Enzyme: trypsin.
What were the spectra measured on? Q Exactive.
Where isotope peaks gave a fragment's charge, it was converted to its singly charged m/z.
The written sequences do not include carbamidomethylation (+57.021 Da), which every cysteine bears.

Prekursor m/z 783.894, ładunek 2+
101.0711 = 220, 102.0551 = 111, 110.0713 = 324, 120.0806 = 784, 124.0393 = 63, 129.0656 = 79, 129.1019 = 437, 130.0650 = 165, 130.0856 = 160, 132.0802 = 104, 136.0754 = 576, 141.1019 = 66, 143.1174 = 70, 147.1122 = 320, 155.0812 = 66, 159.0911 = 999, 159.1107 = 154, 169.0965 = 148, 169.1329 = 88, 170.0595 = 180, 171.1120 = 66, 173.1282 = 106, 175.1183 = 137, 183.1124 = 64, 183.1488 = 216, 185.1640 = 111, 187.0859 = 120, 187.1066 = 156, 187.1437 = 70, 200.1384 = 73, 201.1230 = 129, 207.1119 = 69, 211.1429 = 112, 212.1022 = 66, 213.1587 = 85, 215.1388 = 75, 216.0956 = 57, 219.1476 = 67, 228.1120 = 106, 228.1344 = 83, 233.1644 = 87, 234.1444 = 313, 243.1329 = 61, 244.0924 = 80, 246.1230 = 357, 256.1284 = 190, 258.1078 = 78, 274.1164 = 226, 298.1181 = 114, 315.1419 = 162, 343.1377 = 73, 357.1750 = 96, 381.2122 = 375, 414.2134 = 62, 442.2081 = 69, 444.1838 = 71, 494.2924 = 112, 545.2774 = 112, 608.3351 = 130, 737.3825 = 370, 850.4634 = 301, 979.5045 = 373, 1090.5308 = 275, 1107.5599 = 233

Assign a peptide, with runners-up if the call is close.
VSSWQEIENIFSK
Estimated probability: 0.99

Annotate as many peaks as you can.
101.0711 is immonium Q, 102.0551 is immonium E, 120.0806 is immonium F, 129.1019 is y1-H2O, 130.0856 is y1-NH3, 147.1122 is y1, 159.0911 is immonium W, 159.1107 is a2, 169.0965 is b2-H2O, 187.1066 is b2, 200.1384 is NI-CO internal, 215.1388 is EI-CO internal, 216.0956 is EN-CO internal, 228.1344 is NI internal, 234.1444 is y2, 243.1329 is EI internal, 244.0924 is EN internal, 246.1230 is SW-CO internal, 256.1284 is b3-H2O, 258.1078 is QE internal, 274.1164 is SW internal, 315.1419 is WQ internal, 357.1750 is IEN internal, 381.2122 is y3, 442.2081 is b4-H2O, 444.1838 is WQE internal, 494.2924 is y4, 545.2774 is y9-H2O 2+, 608.3351 is y5, 737.3825 is y6, 850.4634 is y7, 979.5045 is y8, 1090.5308 is y9-NH3, 1107.5599 is y9

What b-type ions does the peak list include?
b2.

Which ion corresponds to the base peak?
For m/z 159.0911, the assignment is immonium W: the immonium ion of tryptophan.

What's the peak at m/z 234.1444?
The identity of the m/z 234.1444 peak is y2: the last 2 residues (SK), charge 1+.

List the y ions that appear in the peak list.
y1, y2, y3, y4, y5, y6, y7, y8 and y9.